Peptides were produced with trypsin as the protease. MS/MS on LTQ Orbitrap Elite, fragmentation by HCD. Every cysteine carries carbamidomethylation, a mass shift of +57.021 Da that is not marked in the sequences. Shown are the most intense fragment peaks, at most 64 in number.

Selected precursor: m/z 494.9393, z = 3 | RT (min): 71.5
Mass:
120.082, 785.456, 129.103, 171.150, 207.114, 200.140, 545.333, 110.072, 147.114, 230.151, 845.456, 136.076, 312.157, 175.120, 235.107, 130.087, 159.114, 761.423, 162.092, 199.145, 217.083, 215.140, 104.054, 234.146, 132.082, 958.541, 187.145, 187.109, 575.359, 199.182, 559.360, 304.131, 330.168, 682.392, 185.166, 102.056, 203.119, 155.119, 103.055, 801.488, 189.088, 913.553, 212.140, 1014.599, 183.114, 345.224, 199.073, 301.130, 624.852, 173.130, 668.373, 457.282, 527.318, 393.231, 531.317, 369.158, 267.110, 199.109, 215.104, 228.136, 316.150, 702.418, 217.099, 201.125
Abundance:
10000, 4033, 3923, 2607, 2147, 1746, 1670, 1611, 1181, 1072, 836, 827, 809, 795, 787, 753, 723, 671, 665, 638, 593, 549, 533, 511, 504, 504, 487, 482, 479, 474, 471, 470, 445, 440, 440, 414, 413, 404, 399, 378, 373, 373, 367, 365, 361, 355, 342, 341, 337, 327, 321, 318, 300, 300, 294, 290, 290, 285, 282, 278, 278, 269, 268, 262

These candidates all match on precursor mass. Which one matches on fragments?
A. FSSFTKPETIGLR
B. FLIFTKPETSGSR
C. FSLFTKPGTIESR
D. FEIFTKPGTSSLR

Pick A, FSSFTKPETIGLR.

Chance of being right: 99%
Peak assignments:
102.056	imm. E
120.082	imm. F
175.120	y1
207.114	a2
217.099	b2-H2O
235.107	b2
304.131	b3-H2O
345.224	y3
393.231	y7++
457.282	y8++
559.360	y5
624.852	y11++
668.373	y12++
785.456	y7
913.553	y8
1014.599	y9